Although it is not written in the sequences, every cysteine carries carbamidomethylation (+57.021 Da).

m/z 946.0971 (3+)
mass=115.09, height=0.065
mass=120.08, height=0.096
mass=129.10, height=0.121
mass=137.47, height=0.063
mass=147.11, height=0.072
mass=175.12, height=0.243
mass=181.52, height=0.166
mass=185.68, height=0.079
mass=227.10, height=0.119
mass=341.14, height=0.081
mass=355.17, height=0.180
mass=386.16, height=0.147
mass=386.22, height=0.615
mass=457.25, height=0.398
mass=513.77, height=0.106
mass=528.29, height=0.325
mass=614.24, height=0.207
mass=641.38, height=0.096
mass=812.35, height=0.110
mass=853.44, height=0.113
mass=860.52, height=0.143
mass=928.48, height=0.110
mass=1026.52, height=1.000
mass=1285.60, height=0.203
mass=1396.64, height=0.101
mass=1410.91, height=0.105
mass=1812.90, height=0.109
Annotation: y9 1026.52, y3 386.22, y4 457.25, y5 528.29, y1 175.12, internal-PEQGSD 614.24, y12 1285.60, internal-PEQ 355.17, internal-PE 227.10, y9^2 513.77, y13-NH3 1396.64, imm(F) 120.08, y6 641.38
Matches:
1) AMSGQSSSFSGGLPEQGSDPCQLAAPNR, probability 90%
Chemical formula: C115H182N36O44S2; Calculated monoisotopic mass: 2835.2552 Da; Matched intensity: 71%; Bond coverage: 7 of 27; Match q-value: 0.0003; From protein: Protein phosphatase 2C domain-containing protein (TGME49_218590, S8FZM1); Organism: Toxoplasma gondii; Neutral mass: 2835.269 Da

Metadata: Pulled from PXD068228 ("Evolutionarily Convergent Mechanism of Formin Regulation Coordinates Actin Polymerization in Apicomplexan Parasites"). The sample was obtained from Toxoplasma gondii ME49. Recorded for this sample: strain: ME49; extract: in-gel tryptic digest. The protease here was trypsin. For these measurements the instrument was Orbitrap Eclipse.